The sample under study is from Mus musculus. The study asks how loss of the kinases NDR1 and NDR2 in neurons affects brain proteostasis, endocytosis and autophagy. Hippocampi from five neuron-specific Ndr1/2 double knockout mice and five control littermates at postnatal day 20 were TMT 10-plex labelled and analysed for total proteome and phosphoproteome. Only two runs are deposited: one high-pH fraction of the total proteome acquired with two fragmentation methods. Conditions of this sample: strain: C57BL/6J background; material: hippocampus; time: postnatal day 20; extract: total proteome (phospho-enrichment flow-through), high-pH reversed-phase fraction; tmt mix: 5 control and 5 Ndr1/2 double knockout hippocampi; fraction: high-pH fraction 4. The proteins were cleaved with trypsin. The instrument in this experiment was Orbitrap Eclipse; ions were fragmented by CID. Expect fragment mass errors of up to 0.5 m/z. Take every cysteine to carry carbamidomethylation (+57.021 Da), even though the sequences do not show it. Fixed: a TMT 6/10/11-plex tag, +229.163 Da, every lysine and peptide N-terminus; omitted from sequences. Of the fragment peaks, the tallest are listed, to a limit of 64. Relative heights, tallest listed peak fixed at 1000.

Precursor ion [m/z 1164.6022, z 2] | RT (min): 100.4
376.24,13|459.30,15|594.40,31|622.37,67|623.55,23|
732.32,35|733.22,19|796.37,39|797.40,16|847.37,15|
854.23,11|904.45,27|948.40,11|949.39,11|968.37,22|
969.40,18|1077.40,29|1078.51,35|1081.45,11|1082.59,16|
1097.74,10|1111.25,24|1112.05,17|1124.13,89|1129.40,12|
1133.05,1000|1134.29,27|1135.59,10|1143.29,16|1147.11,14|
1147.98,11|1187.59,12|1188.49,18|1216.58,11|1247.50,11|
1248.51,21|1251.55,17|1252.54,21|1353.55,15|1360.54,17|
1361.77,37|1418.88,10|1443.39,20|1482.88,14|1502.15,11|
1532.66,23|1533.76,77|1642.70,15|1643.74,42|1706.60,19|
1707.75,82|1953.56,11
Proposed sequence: ATGYPQTEGLLGDCM[Oxidation]LK
Chance of being right: 0.90
Other possibilities: nothing close
Mods: oxidation on M15
Precursor error: -0.4 ppm
Bond coverage: 7 of 16
Protein match: Endophilin-A3 (Sh3gl3, Q62421)
Protein positions: 83-99
Organism: Mus musculus
Ions assigned:
- 796.37: y4
- 968.37: y6
- 1081.45: y7
- 622.37: b4
- 847.37: b6
- 948.40: b7
- 1077.40: b8
- 1247.50: b10
- 1532.66: b13
- 732.32: y11-18^2
- 594.40: a4
- 623.55: b4 M+1
- 797.40: y4 M+1